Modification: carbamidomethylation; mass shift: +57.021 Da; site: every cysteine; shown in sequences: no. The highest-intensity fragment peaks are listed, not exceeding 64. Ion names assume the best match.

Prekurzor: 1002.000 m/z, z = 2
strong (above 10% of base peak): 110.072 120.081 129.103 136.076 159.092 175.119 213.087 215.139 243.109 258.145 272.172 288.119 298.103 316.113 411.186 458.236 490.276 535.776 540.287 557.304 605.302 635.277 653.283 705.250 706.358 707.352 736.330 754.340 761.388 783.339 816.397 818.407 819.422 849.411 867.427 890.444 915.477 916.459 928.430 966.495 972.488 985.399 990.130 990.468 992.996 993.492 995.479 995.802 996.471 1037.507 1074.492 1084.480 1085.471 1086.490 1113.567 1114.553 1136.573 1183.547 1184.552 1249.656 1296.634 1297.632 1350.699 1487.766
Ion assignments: 175.119 y1; 272.172 y2; 490.276 y4; 706.358 y6; 890.444 y8; 1037.507 y9; 1136.573 y10; 1249.656 y11; 1350.699 y12; 1487.766 y13; 316.113 b3; 653.283 b6; 754.340 b7; 867.427 b8; 966.495 b9; 1113.567 b10; 1297.632 b12; 298.103 b3-H2O; 411.186 b4-H2O; 635.277 b6-H2O; 736.330 b7-H2O; 849.411 b8-H2O; 288.119 a3; 992.996 prec-H2O^2; 993.492 prec-NH3^2; 215.139 internal TL; 110.072 imm. H; 120.081 imm. F
Best hit: [Acetyl]-GDTLSHTLVFPSSEAFPR
ID confidence: almost certain, 99%
Modifications: acetylation on the N-terminus
Elemental formula: C90H135N23O29
Calculated mass: 2001.9796 Da
Explained intensity: 55%
Protein match: tRNA wybutosine-synthesizing protein 4 (LCMT2, O60294)
Protein positions: 314-331
Taxon: Homo sapiens

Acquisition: Organism(s): Homo sapiens. Protease used: trypsin. The fragmentation method was HCD.